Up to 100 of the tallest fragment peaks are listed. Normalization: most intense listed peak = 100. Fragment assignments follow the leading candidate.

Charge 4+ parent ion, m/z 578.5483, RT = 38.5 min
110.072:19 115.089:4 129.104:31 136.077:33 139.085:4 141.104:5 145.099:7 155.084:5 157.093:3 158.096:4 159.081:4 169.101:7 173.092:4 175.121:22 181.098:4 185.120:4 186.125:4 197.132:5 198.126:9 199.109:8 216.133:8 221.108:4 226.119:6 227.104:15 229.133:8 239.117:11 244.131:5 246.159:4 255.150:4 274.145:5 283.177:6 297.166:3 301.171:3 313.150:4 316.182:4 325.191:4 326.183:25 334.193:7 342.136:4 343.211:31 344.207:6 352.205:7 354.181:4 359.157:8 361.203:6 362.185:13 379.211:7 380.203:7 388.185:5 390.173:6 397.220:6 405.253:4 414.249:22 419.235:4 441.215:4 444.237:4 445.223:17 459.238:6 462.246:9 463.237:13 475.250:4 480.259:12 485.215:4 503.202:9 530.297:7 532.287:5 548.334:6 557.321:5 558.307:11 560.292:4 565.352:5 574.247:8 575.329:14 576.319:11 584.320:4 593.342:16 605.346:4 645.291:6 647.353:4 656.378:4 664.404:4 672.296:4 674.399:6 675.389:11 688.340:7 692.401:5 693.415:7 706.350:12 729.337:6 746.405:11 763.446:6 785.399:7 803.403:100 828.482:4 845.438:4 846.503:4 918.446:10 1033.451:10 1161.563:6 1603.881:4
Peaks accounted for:
- 175.121: y1
- 246.159: y2
- 343.211: y3
- 414.249: y4
- 706.350: y6
- 803.403: y7
- 918.446: y8
- 1033.451: y9
- 1161.563: y10
- 379.211: b3
- 480.259: b4
- 593.342: b5
- 692.401: b6
- 763.446: b7
- 229.133: y2-NH3
- 326.183: y3-NH3
- 397.220: y4-NH3
- 560.292: y5-NH3
- 688.340: y6-H2O
- 785.399: y7-H2O
- 361.203: b3-H2O
- 362.185: b3-NH3
- 462.246: b4-H2O
- 463.237: b4-NH3
- 575.329: b5-H2O
- 576.319: b5-NH3
- 674.399: b6-H2O
- 675.389: b6-NH3
- 746.405: b7-NH3
- 565.352: a5
- 145.099: AT-CO internal
- 155.084: AT-H2O internal
- 173.092: AT internal
- 199.109: PE-CO internal
- 227.104: PE internal
- 239.117: HT internal
- 244.131: KD internal
- 359.157: KDD internal
- 388.185: GSKD internal
- 110.072: imm(H)
- 136.077: imm(Y)
Plausible peptides:
#1 QLHTLVATAAGSKDDPEYAPAR (0.99)
Modified residues: none | Molecular formula: C100H159N29O34 | Monoisotopic mass: 2310.1604 Da | Precursor error: +1.6 ppm | Intensity explained: 62% | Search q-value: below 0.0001 | Taxon: Corynebacterium glutamicum | Residues whose order the peaks leave open: Q1-H3, T8-S12, E17-Y18

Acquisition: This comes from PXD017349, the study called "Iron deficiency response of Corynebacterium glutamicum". Taxonomy: Corynebacterium glutamicum ATCC 13032. Sample details: strain: ATCC 13032; genotype: wild type; material: cells; medium: glucose minimal medium; time: late exponential phase; treatment: regular iron; dose: 36 µM iron. The digestion used trypsin. Instrument: TripleTOF 6600.